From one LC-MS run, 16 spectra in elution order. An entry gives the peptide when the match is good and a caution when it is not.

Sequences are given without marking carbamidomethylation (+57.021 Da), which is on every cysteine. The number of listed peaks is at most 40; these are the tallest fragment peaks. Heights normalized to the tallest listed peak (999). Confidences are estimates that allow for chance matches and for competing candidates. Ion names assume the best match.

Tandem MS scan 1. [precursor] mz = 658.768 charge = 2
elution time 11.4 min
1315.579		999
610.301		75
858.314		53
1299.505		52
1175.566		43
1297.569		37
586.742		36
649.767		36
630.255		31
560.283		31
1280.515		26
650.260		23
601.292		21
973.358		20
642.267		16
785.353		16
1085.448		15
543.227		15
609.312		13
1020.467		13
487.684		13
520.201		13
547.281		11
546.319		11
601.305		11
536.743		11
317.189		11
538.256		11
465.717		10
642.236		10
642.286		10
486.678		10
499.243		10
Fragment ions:
m/z 642.236: y4
m/z 858.314: y6 +DT
m/z 486.678: y7^2 +N
m/z 1085.448: y8 +L
m/z 543.227: y8^2
m/z 586.742: y9^2 +S
m/z 630.255: y10^2 +S
m/z 649.767: precursor-18^2
m/z 650.260: precursor-17^2
Possible identities:
1. GSSLNDTY(ph)HSR 0.75
2. GSSLNDTYHS(ph)R 0.15
The site of the modification is ambiguous.

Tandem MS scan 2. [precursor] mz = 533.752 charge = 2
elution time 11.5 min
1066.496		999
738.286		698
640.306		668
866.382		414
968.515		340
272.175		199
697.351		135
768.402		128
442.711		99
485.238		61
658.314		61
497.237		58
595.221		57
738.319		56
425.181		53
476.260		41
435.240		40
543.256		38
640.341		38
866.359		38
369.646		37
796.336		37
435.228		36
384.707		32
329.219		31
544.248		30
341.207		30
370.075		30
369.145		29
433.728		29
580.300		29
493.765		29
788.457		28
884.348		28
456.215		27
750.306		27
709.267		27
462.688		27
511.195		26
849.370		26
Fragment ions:
m/z 272.175: y2 +PR
m/z 738.286: y6
m/z 369.646: y6^2
m/z 866.382: y7 +K
m/z 329.219: b3 +SIK
m/z 543.256: y5-98
m/z 640.306: y6-98
m/z 768.402: y7-98
m/z 384.707: y7-98^2
m/z 425.181: y7-17^2
m/z 697.351: b7-98
m/z 1066.496: precursor
Possible identities:
1. SIKPSDS(ph)PR 0.85
2. SIKPS(ph)DSPR 0.15
The site of the modification is ambiguous.

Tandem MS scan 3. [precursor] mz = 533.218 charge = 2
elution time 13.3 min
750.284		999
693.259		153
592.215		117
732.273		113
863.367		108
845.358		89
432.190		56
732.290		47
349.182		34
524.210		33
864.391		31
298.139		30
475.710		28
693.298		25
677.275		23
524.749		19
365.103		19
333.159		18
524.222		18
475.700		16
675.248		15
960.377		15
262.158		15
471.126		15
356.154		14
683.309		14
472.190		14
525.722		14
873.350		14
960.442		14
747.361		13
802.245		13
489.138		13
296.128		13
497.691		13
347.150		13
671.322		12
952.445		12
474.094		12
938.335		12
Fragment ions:
m/z 349.182: y3 +SSR
m/z 592.215: y4 +Y(ph)
m/z 693.259: y5 +T
m/z 750.284: y6 +G
m/z 863.367: y7 +L
m/z 432.190: y7^2
m/z 475.700: y8^2 +S
m/z 675.248: y5-18
m/z 732.273: y6-18
m/z 845.358: y7-18
m/z 298.139: b3-18
m/z 524.210: precursor-18^2
m/z 489.138: int GTY(ph)S
Possible identities:
1. DSLGTY(ph)SSR 0.99

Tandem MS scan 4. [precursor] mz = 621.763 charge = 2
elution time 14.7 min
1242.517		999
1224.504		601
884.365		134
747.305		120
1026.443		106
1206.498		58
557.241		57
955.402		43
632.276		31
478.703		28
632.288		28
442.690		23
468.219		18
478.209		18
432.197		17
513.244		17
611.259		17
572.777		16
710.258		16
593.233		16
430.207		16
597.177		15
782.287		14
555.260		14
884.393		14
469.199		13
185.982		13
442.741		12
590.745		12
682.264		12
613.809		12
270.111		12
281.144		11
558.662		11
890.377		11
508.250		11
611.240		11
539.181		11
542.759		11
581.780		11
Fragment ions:
m/z 632.276: y4
m/z 747.305: y5 +D
m/z 884.365: y6 +H
m/z 442.690: y6^2
m/z 955.402: y7 +A
m/z 478.209: y7^2
m/z 1026.443: y8 +A
m/z 557.241: y9^2 +S
m/z 611.240: b6
m/z 469.199: y7-18^2
m/z 270.111: b3-18
m/z 593.233: b6-18
m/z 572.777: precursor-98^2
m/z 1242.517: precursor
Possible identities:
1. ESAAHDY(ph)TLR 0.90
2. ESAAHDYT(ph)LR 0.05
The site of the modification is ambiguous.

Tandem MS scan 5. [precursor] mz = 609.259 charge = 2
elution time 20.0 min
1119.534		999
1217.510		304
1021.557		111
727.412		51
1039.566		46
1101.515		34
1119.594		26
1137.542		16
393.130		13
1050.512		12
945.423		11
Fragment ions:
m/z 727.412: y6
m/z 1050.512: y8 +RS(ph)
m/z 393.130: b3-98
m/z 945.423: b8-98
m/z 1217.510: precursor
Possible identities:
1. S(ph)RS(ph)PLLNDR 0.90

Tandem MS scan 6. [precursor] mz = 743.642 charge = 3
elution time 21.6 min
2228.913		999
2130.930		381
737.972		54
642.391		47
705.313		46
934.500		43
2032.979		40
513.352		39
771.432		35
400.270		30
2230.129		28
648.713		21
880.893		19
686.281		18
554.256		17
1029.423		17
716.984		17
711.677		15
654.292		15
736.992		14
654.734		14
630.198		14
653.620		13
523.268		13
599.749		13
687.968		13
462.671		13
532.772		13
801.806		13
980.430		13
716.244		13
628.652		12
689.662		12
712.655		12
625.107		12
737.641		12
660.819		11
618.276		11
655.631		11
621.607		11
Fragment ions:
m/z 400.270: y3 +PKR
m/z 513.352: y4 +I
m/z 642.391: y5 +E
m/z 771.432: y6 +E
m/z 934.500: y7 +Y
m/z 880.893: y14^2
m/z 523.268: y8-18^2
m/z 980.430: y16-17^2
m/z 462.671: b8-98^2
m/z 737.641: precursor-18^3
m/z 737.972: precursor-17^3
m/z 2228.913: precursor
Possible identities:
1. T(ph)ASETRS(ph)EGSEYEEIPKR 0.25
2. TAS(ph)ETRS(ph)EGSEYEEIPKR 0.15
3. T(ph)ASETRSEGS(ph)EYEEIPKR 0.15
4. T(ph)ASET(ph)RSEGSEYEEIPKR 0.10
The site of the modification is ambiguous.

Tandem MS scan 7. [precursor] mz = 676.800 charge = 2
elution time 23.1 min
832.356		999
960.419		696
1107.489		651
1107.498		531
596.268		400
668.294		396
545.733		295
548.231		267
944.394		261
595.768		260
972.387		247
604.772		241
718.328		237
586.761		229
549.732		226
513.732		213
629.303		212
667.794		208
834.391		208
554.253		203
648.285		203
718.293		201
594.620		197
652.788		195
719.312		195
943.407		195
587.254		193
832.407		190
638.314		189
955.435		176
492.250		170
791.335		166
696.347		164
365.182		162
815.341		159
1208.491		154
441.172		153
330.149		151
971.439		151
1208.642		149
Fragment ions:
m/z 718.328: y5
m/z 832.356: y6 +N
m/z 960.419: y7 +Q
m/z 1107.489: y8 +F
m/z 554.253: y8^2
m/z 604.772: y9^2 +T
m/z 648.285: y10^2 +S
m/z 815.341: y6-17
m/z 943.407: y7-17
m/z 545.733: y8-17^2
m/z 595.768: y9-18^2
m/z 596.268: y9-17^2
m/z 719.312: b7-17
m/z 667.794: precursor-18^2
m/z 668.294: precursor-17^2
Possible identities:
1. GSTFQNTY(ph)NLK 0.99

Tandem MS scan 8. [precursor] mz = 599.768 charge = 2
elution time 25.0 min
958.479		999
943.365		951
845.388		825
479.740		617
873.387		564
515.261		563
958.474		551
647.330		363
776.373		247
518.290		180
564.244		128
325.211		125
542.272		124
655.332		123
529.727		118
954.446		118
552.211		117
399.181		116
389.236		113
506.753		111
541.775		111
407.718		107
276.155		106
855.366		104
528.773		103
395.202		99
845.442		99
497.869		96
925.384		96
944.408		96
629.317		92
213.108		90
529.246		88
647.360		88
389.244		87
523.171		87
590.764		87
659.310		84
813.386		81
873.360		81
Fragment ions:
m/z 276.155: y2 +EK
m/z 389.236: y3 +L
m/z 518.290: y4 +E
m/z 647.330: y5 +E
m/z 776.373: y6 +E
m/z 943.365: y7 +S(ph)
m/z 564.244: y9^2 +AL
m/z 552.211: b5
m/z 629.317: y5-18
m/z 845.388: y7-98
m/z 958.474: y8-98
m/z 479.740: y8-98^2
m/z 515.261: y9-98^2
m/z 954.446: b9-98
m/z 590.764: precursor-18^2
Possible identities:
1. AALS(ph)EEELEK 0.99

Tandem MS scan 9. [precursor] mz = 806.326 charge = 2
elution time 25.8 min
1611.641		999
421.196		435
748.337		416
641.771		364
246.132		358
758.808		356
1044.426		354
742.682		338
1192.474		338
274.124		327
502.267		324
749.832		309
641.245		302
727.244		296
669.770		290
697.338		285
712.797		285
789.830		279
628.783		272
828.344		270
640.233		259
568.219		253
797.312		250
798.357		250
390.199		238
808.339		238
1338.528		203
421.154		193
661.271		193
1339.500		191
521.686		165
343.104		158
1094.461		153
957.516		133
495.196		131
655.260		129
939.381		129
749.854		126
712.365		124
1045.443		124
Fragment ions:
m/z 828.344: y7
m/z 1044.426: y9 +SE
m/z 1338.528: y11 +FM(ox)
m/z 669.770: y11^2
m/z 274.124: b2 +CI
m/z 421.196: b3 +F
m/z 568.219: b4 +M(ox)
m/z 655.260: b5 +S
m/z 939.381: y8-18
m/z 797.312: precursor-18^2
m/z 1611.641: precursor
Possible identities:
1. CIFM(ox)SETQSS(ph)PTK 0.55
2. CIFM(ox)SETQSSPT(ph)K 0.15
3. CIFM(ox)SETQS(ph)SPTK 0.15
The site of the modification is ambiguous.

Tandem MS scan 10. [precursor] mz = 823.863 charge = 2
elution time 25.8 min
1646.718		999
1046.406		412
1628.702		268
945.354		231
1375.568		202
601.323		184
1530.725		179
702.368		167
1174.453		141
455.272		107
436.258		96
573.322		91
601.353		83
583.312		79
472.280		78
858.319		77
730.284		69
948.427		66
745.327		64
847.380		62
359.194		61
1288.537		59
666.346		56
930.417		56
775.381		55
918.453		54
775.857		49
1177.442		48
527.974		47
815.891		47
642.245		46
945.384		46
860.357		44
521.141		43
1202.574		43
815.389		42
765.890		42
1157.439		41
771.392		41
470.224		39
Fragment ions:
m/z 642.245: y5
m/z 858.319: y7 +ES
m/z 945.354: y8 +S
m/z 1046.406: y9 +T
m/z 1288.537: y11 +LE
m/z 1375.568: y12 +S
m/z 359.194: b4
m/z 472.280: b5 +L
m/z 601.323: b6 +E
m/z 702.368: b7 +T
m/z 918.453: b9 +SE
m/z 847.380: y8-98
m/z 948.427: y9-98
m/z 1157.439: y10-18
m/z 583.312: b6-18
m/z 771.392: b8-18
m/z 1202.574: b12-98
m/z 1646.718: precursor
Possible identities:
1. ASLSLETSESS(ph)QEAK 0.80
2. ASLSLETSES(ph)SQEAK 0.20
The site of the modification is ambiguous.

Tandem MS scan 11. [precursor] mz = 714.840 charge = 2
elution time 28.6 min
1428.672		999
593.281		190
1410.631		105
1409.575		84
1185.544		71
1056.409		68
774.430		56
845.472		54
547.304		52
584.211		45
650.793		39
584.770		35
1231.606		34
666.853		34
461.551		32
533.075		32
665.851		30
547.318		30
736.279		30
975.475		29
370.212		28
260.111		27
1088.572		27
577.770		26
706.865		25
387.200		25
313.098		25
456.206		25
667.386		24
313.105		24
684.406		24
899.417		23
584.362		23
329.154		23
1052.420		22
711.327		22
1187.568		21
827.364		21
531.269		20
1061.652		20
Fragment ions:
m/z 547.304: y4
m/z 774.430: y6 +NL
m/z 845.472: y7 +A
m/z 1185.544: y9 +PY(ph)
m/z 593.281: y9^2
m/z 650.793: y10^2 +D
m/z 584.211: b4
m/z 584.770: y9-17^2
m/z 665.851: precursor-98^2
m/z 1428.672: precursor
Possible identities:
1. KDPY(ph)ANLMLQR 0.99

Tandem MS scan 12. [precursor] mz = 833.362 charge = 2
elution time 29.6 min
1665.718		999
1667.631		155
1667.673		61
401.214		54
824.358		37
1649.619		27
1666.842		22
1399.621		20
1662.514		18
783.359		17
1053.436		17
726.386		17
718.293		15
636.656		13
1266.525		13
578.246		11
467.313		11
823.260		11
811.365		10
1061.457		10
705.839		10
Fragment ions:
m/z 401.214: y3 +PER
m/z 726.386: y6 +IPD
m/z 1399.621: y11
m/z 1053.436: b8
m/z 824.358: precursor-18^2
m/z 1665.718: precursor
Possible identities:
1. HELSTEY(ph)IPDPER 0.70
2. HELS(ph)TEYIPDPER 0.10
3. HELST(ph)EYIPDPER 0.05
The site of the modification is ambiguous.

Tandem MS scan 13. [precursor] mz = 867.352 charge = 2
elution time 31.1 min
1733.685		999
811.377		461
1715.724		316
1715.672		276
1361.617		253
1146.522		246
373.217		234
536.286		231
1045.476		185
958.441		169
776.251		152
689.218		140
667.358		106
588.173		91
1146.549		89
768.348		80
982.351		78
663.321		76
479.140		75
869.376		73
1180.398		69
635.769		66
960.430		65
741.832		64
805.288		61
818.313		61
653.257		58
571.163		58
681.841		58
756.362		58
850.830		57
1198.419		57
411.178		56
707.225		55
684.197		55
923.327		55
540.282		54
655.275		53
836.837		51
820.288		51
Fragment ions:
m/z 373.217: y3 +PTR
m/z 536.286: y4 +Y
m/z 811.377: y7 +GSM
m/z 958.441: y8 +F
m/z 1045.476: y9 +S
m/z 1146.522: y10 +T
m/z 1361.617: y12 +SQ
m/z 588.173: b4
m/z 689.218: b5 +T
m/z 776.251: b6 +S
m/z 923.327: b7 +F
m/z 1198.419: b10 +GSM
m/z 1180.398: b10-18
m/z 1733.685: precursor
Possible identities:
1. Y(ph)ESQTSFGSMYPTR 0.99

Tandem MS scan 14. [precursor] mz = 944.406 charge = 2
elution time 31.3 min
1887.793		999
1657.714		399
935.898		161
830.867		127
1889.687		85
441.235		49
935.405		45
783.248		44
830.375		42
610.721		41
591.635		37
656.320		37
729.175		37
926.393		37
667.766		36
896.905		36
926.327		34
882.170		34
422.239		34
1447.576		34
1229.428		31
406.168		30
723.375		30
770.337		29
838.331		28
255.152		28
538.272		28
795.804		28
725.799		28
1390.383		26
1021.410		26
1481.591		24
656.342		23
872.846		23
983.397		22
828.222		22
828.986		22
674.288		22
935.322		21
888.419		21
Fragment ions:
m/z 422.239: y3 +FQK
m/z 888.419: y7
m/z 1447.576: y11
m/z 1657.714: y13 +PI
m/z 441.235: b4
m/z 656.320: b6 +NT
m/z 935.405: precursor-18^2
m/z 935.898: precursor-17^2
m/z 1887.793: precursor
Possible identities:
1. TEPINTTY(ph)SYTDFQK 0.75
2. TEPINTT(ph)YSYTDFQK 0.05
The site of the modification is ambiguous.

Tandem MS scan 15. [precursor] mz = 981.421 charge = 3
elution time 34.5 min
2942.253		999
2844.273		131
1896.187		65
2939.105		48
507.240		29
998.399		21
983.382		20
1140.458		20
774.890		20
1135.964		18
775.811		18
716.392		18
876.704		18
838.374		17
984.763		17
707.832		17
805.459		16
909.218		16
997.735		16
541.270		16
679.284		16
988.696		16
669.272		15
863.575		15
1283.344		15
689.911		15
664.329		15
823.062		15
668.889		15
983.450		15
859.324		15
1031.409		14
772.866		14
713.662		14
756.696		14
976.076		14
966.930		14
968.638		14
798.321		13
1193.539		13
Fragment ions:
m/z 664.329: y6
m/z 507.240: y9^2 +PHD
m/z 966.930: y17^2
m/z 2942.253: precursor
Possible identities:
1. S(ph)GGLQTPECLSREGS(ph)PIPHDPEFGSK 0.25
2. SGGLQT(ph)PECLSREGS(ph)PIPHDPEFGSK 0.20
The site of the modification is ambiguous.

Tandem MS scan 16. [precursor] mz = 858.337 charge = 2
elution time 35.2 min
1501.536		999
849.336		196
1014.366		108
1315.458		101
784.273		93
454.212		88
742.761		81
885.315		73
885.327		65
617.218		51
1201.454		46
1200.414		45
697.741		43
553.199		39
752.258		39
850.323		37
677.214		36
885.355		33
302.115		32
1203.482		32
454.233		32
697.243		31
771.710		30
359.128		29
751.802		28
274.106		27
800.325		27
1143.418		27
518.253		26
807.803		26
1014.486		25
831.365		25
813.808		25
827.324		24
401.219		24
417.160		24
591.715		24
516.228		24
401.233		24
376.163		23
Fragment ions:
m/z 454.212: y3 +CFK
m/z 697.243: y4 +Y(ph)
m/z 784.273: y5 +S
m/z 885.327: y6 +T
m/z 1014.366: y7 +E
m/z 1143.418: y8 +E
m/z 1315.458: y10 +DG
m/z 1501.536: y11 +W
m/z 401.219: b3 +TIW
m/z 591.715: y9-18^2
m/z 742.761: y11-17^2
m/z 849.336: precursor-18^2
m/z 302.115: int WD
m/z 417.160: int GEET
Possible identities:
1. TIWDGEETSY(ph)CFK 0.99

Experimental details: The sample was taken from Homo sapiens. Experimental condition: strain: HEK293T; material: cell lysate; extract: TiO2 phosphopeptide enrichment. The digesting enzyme was trypsin.